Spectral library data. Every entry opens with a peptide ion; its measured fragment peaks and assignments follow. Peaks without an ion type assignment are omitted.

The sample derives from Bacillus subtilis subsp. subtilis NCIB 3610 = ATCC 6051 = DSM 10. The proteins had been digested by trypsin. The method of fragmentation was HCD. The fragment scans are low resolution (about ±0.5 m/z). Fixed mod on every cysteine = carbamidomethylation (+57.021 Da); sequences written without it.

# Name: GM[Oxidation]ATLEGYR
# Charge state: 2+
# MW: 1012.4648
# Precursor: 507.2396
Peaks
205.0  33 "b2"
258.1  20 "b3-H2O"
276.1  23 "b3"
395.2  39 "y3"
396.3  10 "y3 iso1"
472.2  13 "b5-H2O"
490.1  30 "b5"
498.4  49 "prec-H2O++"
524.2  44 "y4"
637.2  52 "y5"
738.3  59 "y6"
739.4  12 "y6 iso1"
809.3  100 "y7"
810.3  29 "y7 iso1"
839.4  10 "b8"
Reliability: 99%

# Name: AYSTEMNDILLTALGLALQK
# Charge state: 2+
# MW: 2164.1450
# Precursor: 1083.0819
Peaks
207.2  29 "a2"
235.2  30 "b2"
388.2  41 "y3"
459.1  48 "y4"
572.3  26 "y5"
629.5  100 "y6"
742.3  37 "y7"
813.4  36 "y8"
914.4  65 "y9"
915.4  42 "y9 iso1"
1027.5  35 "y10"
1140.7  39 "y11"
Reliability: 99%